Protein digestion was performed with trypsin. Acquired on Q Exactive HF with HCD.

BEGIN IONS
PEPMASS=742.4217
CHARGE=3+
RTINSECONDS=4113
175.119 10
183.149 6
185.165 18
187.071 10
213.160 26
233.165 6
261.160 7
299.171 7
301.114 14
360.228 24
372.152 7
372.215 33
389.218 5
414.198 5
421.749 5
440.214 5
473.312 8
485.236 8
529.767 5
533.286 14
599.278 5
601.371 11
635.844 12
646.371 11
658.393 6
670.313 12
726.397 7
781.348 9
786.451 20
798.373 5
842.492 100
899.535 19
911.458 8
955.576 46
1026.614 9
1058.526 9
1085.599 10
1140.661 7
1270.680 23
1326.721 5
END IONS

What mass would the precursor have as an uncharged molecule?
The expression (m/z − 1.00728) × 3 evaluates to 2224.243 Da.

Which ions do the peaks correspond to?
175.119: y1
533.286: y4
646.371: y5
372.215: y6²⁺
842.492: y7
421.749: y7²⁺
955.576: y8
1026.614: y9
1140.661: y10
1326.721: y12
213.160: b2
360.228: b3
473.312: b4
601.371: b5
658.393: b6
786.451: b8
899.535: b9
1085.599: b11
1270.680: b13
726.397: y6-NH3
185.165: a2
187.071: GE internal
233.165: LF-CO internal
261.160: LF internal
299.171: LQG internal
301.114: GEN internal
372.152: GENA internal
389.218: FLQ internal
414.198: IGEN internal

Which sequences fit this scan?
VLFLQGGAIGENAIVPLNLMR
Assignment confidence: confident
Next best: none found